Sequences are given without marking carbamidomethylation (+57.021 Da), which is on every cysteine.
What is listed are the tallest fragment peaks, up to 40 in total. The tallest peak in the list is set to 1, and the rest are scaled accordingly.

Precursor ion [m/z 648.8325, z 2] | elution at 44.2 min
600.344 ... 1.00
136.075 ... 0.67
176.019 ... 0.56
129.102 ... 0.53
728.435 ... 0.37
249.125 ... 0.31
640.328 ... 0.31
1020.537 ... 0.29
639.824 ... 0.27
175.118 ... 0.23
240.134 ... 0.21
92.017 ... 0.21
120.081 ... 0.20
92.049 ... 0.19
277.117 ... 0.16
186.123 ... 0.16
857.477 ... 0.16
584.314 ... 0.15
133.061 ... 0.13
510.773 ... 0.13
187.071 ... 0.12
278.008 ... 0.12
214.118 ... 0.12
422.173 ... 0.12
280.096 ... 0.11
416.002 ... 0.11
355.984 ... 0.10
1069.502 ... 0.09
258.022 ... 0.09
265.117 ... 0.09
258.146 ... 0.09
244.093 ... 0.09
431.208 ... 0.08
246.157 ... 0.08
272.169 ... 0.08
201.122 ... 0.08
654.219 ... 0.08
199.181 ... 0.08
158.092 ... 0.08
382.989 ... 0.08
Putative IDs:
1. EFYEKPTQVR | 99%
Elemental formula: C59H89N15O18
Share of listed intensity explained: 54%
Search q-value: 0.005
Neutral mass: 1295.650 Da
Order not fixed by the main ion series: P6-V9
Annotated peaks:
600.344 ... 1.00 [y5]
136.075 ... 0.67 [imm(Y)]
176.019 ... 0.56 [?]
129.102 ... 0.53 [?]
728.435 ... 0.37 [y6]
249.125 ... 0.31 [a2]
640.328 ... 0.31 [p-H2O++ M+1]
1020.537 ... 0.29 [y8]
639.824 ... 0.27 [p-H2O++]
175.118 ... 0.23 [y1]
240.134 ... 0.21 [?]
92.017 ... 0.21 [?]
120.081 ... 0.20 [imm(F)]
92.049 ... 0.19 [?]
277.117 ... 0.16 [b2]
186.123 ... 0.16 [?]
857.477 ... 0.16 [y7]
584.314 ... 0.15 [y9++]
133.061 ... 0.13 [?]
510.773 ... 0.13 [y8++]
187.071 ... 0.12 [?]
278.008 ... 0.12 [?]
214.118 ... 0.12 [?]
422.173 ... 0.12 [b3-H2O]
280.096 ... 0.11 [?]
416.002 ... 0.11 [?]
355.984 ... 0.10 [?]
1069.502 ... 0.09 [?]
258.022 ... 0.09 [?]
265.117 ... 0.09 [?]
258.146 ... 0.09 [?]
244.093 ... 0.09 [?]
431.208 ... 0.08 [?]
246.157 ... 0.08 [?]
272.169 ... 0.08 [?]
201.122 ... 0.08 [?]
654.219 ... 0.08 [?]
199.181 ... 0.08 [?]
158.092 ... 0.08 [y1-NH3]
382.989 ... 0.08 [?]

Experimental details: Experimental condition: organism: bacterioplankton community (unclassified bacteria); material: seawater, 0.2-3 µm filter fraction (free-living bacteria); setting: coastal North Sea, 1 m depth, spring phytoplankton bloom; time: sampling day 7; time of day: 9 pm (late); fraction: gel slice 19. Digestion of the proteins employed trypsin. Fragmentation was carried out by HCD, with Q Exactive as the instrument.